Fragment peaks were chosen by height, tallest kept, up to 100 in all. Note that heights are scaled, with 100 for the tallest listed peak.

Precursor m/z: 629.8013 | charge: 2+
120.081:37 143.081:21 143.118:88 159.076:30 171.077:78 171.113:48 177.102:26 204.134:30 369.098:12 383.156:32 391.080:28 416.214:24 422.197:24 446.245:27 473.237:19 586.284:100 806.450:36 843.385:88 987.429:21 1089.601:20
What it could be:
* GLTGSP[+15.9949]GSP[+15.9949]GPDGK (0.70)
Precursor neutral mass: 1257.588 Da
Explained peaks:
internal-P[+15.9949]G-CO	143.081
a2	143.118
internal-TG	159.076
internal-P[+15.9949]G	171.077
b2	171.113
y2	204.134
internal-P[+15.9949]GPD	383.156
b5	416.214
y9^2+	422.197
y5	473.237
b7	586.284
b10	843.385
y11	987.429

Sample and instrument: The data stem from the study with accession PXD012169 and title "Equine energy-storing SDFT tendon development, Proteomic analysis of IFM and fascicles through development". In terms of species, the sample is from Equus caballus. Experimental condition: material: superficial digital flexor tendon fascicles. Digest: trypsin. The instrument in this experiment was Q Exactive.